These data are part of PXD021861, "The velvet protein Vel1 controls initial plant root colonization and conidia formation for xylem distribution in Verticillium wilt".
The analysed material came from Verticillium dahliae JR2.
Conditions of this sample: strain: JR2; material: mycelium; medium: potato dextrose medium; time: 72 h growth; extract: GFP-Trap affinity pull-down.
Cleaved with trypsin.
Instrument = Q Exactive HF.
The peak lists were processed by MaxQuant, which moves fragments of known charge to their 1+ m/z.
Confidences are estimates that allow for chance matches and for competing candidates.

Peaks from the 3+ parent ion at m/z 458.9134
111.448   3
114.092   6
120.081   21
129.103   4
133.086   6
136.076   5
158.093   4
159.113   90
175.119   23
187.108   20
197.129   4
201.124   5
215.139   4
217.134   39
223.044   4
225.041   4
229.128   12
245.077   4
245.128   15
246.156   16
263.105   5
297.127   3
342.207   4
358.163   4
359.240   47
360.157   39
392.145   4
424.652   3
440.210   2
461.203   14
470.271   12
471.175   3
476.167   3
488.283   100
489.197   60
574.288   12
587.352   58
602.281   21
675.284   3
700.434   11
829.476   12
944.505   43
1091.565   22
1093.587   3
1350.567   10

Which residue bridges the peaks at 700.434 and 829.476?
The match is glutamate (E): gap 129.042, residue mass 129.043.

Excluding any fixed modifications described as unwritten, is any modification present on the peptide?
No modifications to list.

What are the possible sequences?
* SVPFDEIVEIAR (confidence 99%)

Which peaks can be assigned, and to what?
488.283 → y4
159.113 → a2
489.197 → internal PFDE
587.352 → y5
359.240 → y3
944.505 → y8
217.134 → internal PF-28
360.157 → internal PFD
175.119 → y1
1091.565 → y9
602.281 → internal PFDEI
120.081 → Imm-F
187.108 → b2
246.156 → y2
245.128 → internal PF
829.476 → y7
470.271 → y4-18
229.128 → y2-17
700.434 → y6
245.077 → internal DE
197.129 → internal VP
392.145 → internal FDE
358.163 → internal DEI
158.093 → y1-17